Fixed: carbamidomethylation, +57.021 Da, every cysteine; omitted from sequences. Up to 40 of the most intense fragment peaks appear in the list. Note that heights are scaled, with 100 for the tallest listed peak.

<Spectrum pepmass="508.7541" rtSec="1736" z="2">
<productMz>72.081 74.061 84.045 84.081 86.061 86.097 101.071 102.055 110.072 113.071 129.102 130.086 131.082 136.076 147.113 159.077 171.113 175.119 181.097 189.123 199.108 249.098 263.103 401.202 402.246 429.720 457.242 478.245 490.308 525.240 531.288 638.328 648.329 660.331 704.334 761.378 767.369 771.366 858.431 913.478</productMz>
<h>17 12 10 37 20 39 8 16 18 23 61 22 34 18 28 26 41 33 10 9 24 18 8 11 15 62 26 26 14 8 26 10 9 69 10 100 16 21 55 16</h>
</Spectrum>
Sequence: GTPTEEQVR
Posterior probability: 0.99
Elemental formula: C41H69N13O17
Explained intensity: 54%
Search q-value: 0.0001
Neutral mass: 1015.494 Da
Order not shown by the fragments: G1-T2, Q7-V8
Annotated peaks:
y6+: 761.38
y5+: 660.33
y7++: 429.72
y7+: 858.43
int(TP-CO): 171.11
a2+: 131.08
y1+: 175.12
y4+: 531.29
b2+: 159.08
int(TP): 199.11
Imm-V: 72.08
Imm-E: 102.06
y3+: 402.25
Imm-T: 74.06
Imm-E-H2O: 84.05
int(TP-H2O): 181.10
Imm-Q: 101.07

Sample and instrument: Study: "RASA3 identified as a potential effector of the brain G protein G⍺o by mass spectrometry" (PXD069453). The sample originates from Mus musculus. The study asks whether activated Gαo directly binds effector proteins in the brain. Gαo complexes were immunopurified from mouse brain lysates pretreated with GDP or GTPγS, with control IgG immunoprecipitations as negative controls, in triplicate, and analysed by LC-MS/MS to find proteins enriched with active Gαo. Sample conditions: material: whole brain lysate immunoprecipitate; treatment: anti-Gαo IP, GTPγS; dose: 100 µM nucleotide; extract: gel plug in-gel tryptic digest. Peptides were generated by digestion with trypsin. Data were collected on Q Exactive Plus.